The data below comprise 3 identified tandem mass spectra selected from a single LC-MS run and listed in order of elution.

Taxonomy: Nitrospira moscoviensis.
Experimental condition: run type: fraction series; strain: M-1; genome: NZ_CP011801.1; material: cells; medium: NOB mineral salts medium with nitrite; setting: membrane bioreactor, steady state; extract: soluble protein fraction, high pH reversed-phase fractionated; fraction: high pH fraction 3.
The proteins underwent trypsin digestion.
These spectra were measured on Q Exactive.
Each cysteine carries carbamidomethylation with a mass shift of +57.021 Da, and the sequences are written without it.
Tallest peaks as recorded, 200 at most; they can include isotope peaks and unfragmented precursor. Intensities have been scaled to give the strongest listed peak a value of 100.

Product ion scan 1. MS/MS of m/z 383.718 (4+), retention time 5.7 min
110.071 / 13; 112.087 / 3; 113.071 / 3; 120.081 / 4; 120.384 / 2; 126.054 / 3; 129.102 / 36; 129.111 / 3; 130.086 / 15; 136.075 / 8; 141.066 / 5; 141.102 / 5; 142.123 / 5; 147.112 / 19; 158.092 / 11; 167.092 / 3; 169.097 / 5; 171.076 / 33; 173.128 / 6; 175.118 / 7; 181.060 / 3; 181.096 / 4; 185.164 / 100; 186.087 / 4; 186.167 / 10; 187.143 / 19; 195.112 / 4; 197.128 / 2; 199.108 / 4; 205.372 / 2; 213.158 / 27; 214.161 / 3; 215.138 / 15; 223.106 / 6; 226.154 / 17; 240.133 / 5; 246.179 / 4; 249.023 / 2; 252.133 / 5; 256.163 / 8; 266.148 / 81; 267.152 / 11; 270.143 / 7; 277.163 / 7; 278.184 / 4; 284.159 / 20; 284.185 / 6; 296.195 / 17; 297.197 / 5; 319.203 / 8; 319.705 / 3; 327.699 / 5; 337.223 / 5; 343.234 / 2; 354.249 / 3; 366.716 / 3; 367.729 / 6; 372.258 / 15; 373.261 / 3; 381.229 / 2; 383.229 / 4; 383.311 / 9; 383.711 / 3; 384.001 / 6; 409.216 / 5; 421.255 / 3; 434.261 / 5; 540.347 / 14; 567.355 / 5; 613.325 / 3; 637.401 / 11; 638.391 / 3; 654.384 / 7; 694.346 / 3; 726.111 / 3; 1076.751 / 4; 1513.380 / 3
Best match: NANTKPTAPPPAPKK [good]
Intensity explained: 20%
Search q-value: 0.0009
Source protein: Uncharacterized protein (NITMOv2_1068, A0A0K2G9G8)
Organism: Nitrospira moscoviensis
Fragment assignments: 129.102 y1-H2O, 130.086 y1-NH3, 147.112 y1, 158.092 a2, 186.087 b2, 319.203 y6(2+), 319.705 y6(2+) M+1, 354.249 y3-H2O, 367.729 y7(2+), 372.258 y3, 373.261 y3 M+1, 540.347 y5, 637.401 y6

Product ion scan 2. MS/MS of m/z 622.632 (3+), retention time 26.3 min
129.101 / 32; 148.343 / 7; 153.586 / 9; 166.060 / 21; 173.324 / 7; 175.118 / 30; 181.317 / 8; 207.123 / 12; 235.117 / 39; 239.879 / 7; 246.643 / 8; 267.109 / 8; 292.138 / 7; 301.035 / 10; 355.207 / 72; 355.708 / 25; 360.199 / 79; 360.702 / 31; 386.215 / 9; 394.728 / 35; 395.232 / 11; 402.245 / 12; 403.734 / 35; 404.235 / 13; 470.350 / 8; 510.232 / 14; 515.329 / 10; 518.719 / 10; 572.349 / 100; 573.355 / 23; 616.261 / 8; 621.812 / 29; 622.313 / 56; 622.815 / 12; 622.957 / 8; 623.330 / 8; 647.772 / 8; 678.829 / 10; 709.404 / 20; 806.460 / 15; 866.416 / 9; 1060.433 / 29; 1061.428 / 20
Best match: KDEHGSSGFDPHGIVQR [good]
Intensity explained: 54%
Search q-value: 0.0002
Source protein: Delta-aminolevulinic acid dehydratase (hemB, A0A0K2GB49)
Organism: Nitrospira moscoviensis
Fragment assignments: 175.118 y1, 207.123 internal-PH-CO, 235.117 internal-PH, 267.109 internal-EH, 292.138 internal-PHG, 355.207 y6(2+), 355.708 y6(2+) M+1, 402.245 y3, 403.734 y7(2+), 404.235 y7(2+) M+1, 510.232 b4, 515.329 y4, 572.349 y5, 573.355 y5 M+1, 647.772 b12(2+), 678.829 y13(2+), 709.404 y6, 806.460 y7, 1060.433 b10, 1061.428 b10 M+1

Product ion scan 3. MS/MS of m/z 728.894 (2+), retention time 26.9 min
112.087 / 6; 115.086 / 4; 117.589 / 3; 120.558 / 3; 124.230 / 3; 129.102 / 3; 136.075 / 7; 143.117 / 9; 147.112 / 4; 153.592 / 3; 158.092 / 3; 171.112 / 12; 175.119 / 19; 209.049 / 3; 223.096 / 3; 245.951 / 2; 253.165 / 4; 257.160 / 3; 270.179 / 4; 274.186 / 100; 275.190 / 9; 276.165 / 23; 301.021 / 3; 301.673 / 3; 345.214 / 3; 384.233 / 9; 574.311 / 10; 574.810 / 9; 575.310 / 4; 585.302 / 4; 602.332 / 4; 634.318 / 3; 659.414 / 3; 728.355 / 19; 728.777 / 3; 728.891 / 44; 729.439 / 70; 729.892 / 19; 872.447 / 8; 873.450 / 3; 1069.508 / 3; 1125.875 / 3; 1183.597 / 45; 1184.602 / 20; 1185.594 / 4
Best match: AVVTGQAIDRGDVR [good]
Intensity explained: 53%
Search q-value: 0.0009
Source protein: PorV/PorQ family protein (NITMOv2_2288, A0A0K2GCV8)
Organism: Nitrospira moscoviensis
Fragment assignments: 112.087 imm. R-NH3, 143.117 a2, 158.092 y1-NH3, 171.112 b2, 175.119 y1, 257.160 y2-NH3, 270.179 b3, 274.186 y2, 275.190 y2 M+1, 585.302 y5-NH3, 602.332 y5, 728.891 prec(2+), 1183.597 b12, 1184.602 b12 M+1